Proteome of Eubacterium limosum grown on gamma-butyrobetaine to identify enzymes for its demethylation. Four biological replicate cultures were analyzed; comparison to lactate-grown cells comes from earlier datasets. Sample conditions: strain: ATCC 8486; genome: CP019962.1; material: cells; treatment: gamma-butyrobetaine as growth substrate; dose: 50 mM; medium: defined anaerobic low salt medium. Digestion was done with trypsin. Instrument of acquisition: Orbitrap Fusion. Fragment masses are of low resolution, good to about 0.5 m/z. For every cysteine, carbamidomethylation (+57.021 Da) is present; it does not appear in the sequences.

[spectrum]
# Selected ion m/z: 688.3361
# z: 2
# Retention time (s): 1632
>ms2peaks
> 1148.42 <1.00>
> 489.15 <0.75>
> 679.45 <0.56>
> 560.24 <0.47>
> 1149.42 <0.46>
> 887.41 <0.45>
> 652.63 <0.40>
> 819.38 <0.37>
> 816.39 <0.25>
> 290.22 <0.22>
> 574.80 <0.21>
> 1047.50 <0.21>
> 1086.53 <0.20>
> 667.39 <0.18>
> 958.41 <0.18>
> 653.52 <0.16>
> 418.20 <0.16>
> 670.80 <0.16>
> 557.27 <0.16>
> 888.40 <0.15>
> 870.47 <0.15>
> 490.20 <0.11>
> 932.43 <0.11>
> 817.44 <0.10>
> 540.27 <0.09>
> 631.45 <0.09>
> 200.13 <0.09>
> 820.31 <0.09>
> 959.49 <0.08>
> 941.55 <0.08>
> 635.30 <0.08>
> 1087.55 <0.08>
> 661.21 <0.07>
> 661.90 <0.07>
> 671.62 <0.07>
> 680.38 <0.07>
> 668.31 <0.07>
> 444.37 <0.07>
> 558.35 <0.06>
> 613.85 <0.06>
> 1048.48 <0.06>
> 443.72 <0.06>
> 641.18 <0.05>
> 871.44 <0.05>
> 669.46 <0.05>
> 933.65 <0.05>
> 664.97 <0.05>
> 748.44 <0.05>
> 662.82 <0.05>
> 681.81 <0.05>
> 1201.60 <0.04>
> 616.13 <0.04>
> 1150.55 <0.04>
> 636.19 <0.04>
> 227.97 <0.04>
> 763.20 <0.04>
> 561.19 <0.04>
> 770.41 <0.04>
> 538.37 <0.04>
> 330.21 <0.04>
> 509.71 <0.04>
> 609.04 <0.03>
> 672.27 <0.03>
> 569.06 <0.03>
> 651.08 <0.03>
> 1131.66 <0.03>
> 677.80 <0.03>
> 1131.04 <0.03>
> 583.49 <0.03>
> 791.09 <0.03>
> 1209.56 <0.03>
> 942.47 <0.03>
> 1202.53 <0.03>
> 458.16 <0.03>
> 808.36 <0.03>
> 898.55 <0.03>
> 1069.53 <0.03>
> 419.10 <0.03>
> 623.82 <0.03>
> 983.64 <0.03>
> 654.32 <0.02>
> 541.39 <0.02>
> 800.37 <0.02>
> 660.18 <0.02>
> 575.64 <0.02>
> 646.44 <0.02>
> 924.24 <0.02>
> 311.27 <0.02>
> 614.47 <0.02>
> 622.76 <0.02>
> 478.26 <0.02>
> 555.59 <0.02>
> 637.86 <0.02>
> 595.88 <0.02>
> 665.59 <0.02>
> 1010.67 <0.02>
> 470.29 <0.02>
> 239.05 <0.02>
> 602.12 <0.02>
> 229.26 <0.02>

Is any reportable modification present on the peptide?
No modifications to list.

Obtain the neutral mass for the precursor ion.
1374.658 Da, obtained as 2 × (m/z − 1.00728).

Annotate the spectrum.
290.22 [y2]; 418.20 [y3]; 489.15 [y4]; 560.24 [y5]; 819.38 [y7]; 932.43 [y8]; 1047.50 [y9]; 1148.42 [y10]; 574.80 [y10^2]; 631.45 [y11^2]; 557.27 [b5]; 816.39 [b7]; 887.41 [b8]; 958.41 [b9]; 1086.53 [b10]; 1201.60 [b11]; 540.27 [b5-NH3]; 667.39 [b6-H2O]; 870.47 [b8-NH3]; 1069.53 [b10-NH3]; 200.13 [a2]; 679.45 [precursor-H2O^2]; 419.10 [y3+i]; 490.20 [y4+i]; 541.39 [b5-NH3+i]; 558.35 [b5+i]; 561.19 [y5+i]; 817.44 [b7+i]; 820.31 [y7+i]; 871.44 [b8-NH3+i]; 888.40 [b8+i]; 959.49 [b9+i]; 1048.48 [y9+i]; 1087.55 [b10+i]; 1149.42 [y10+i]; 1202.53 [b11+i]

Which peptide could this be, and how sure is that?
NITDLQMAAQDR
Probability: 99%

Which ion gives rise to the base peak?
The peak at m/z 1148.42 is the ion y10, which here means the last 10 residues (TDLQMAAQDR), charge 1+.

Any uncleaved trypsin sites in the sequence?
None present.

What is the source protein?
NADH-quinone oxidoreductase subunit NuoF (PTZ04_05915, A0ABT5ULK6), residues 87 to 98 (other genes whose proteins hold it: 1).